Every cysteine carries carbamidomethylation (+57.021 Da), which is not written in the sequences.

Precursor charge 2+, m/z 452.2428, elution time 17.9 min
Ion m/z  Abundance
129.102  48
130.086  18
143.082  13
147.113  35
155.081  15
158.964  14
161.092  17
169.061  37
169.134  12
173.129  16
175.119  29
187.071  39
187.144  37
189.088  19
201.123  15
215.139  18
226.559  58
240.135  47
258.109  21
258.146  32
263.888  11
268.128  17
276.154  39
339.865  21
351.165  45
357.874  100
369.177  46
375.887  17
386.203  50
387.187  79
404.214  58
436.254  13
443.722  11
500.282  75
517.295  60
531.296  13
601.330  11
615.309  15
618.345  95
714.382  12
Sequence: EGVTIQEK (99%)
Monoisotopic mass: 902.4709 Da
Matched intensity: 57%
Bonds covered: 6 of 7
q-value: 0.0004
Neutral mass: 902.471 Da
Labelled peaks:
129.102  y1-H2O
130.086  y1-NH3
147.113  y1
169.061  b2-H2O
173.129  internal VT-CO
187.071  b2
187.144  internal TI-CO
201.123  internal VT
215.139  internal TI
258.109  internal QE
258.146  a3
268.128  b3-H2O
276.154  y2
369.177  b4-H2O
386.203  y3-H2O
387.187  b4
404.214  y3
517.295  y4
618.345  y5

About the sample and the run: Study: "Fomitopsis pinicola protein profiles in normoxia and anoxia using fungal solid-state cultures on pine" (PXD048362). Species sampled: Fomitopsis pinicola. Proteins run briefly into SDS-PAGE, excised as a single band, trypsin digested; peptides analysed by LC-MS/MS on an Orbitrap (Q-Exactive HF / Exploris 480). Digestion: trypsin. Measured on Orbitrap Exploris 480.